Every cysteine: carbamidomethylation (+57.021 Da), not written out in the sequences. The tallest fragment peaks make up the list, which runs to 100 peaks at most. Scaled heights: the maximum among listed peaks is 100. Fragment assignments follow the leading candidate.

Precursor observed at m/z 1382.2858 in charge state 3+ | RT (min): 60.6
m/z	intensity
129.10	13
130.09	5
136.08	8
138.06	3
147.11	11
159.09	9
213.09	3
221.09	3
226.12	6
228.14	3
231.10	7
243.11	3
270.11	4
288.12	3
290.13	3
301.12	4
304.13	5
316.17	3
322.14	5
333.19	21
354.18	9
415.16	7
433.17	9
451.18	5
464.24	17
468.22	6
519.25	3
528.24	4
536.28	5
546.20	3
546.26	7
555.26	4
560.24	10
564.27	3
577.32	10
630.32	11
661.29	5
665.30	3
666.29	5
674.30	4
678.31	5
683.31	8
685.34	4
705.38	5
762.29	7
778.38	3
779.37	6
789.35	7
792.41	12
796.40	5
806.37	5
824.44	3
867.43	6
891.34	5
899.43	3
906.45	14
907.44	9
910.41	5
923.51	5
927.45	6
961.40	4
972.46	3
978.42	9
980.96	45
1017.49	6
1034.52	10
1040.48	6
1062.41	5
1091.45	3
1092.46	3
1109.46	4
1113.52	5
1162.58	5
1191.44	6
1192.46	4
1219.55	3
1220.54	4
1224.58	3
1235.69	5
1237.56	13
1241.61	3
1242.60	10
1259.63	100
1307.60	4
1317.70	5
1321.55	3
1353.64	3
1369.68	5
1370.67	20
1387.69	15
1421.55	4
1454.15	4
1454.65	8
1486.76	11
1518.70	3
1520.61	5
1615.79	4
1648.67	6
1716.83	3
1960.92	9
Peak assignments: {"147.11": "y1 +K", "333.19": "y2 +W", "464.24": "y3 +M", "577.32": "y4 +L", "705.38": "y5 +Q", "792.41": "y6 +S", "906.45": "y7 +N", "1034.52": "y8 +Q", "1162.58": "y9 +Q", "1259.63": "y10 +P", "630.32": "y10²⁺", "1387.69": "y11 +Q", "1486.76": "y12 +V", "1615.79": "y13 +E", "1454.15": "y25²⁺", "221.09": "b2 +YG", "322.14": "b3 +T", "451.18": "b4 +E", "564.27": "b5 +L", "678.31": "b6 +N", "806.37": "b7 +Q", "978.42": "b9 +GD", "1109.46": "b10 +M", "1237.56": "b11 +K", "1518.70": "b14 +PPS", "129.10": "y1-H2O", "130.09": "y1-NH3", "316.17": "y2-NH3", "1017.49": "y8-NH3", "1241.61": "y10-H2O", "1242.60": "y10-NH3", "1369.68": "y11-H2O", "1370.67": "y11-NH3", "685.34": "y11-H2O²⁺", "304.13": "b3-H2O", "433.17": "b4-H2O", "546.26": "b5-H2O", "661.29": "b6-NH3", "789.35": "b7-NH3", "961.40": "b9-NH3", "1091.45": "b10-H2O", "1219.55": "b11-H2O", "1220.54": "b11-NH3", "536.28": "a5", "778.38": "a7", "213.09": "internal-TE-H2O", "226.12": "internal-QP", "228.14": "internal-LN", "231.10": "internal-TE", "243.11": "internal-NQ", "270.11": "internal-GTE-H2O", "288.12": "internal-GTE", "301.12": "internal-QGD", "354.18": "internal-QPQ", "415.16": "internal-NQGD", "468.22": "internal-PQQN", "555.26": "internal-PQQNS", "560.24": "internal-PPSYD", "683.31": "internal-PQQNSQ", "136.08": "imm Y", "159.09": "imm W", "1092.46": "b10-H2O+i", "1454.65": "y25²⁺+i"}
Peptide call: YGTELNQGDMKPPSYDSDEGNETEVQPQQNSQLMWK at M+1
Confidence in the match: 75%
Alternative assignments: YGTELNQGDMKPPSYDSDEGN[Deamidated]ETEVQPQQNSQLMWK (10%)
Protein match: Striatin (STRN, O43815); Position in protein: 121-156; Organism: Homo sapiens; Measured neutral mass: 4143.836 Da (M+1 peak)

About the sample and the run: Taxon: Homo sapiens. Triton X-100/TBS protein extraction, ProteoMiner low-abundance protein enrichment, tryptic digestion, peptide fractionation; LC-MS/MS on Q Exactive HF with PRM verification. Experimental condition: material: kidney tissue; method: LC-MS/MS, Q Exactive HF. Protein cleavage by trypsin. The fragments were produced by HCD.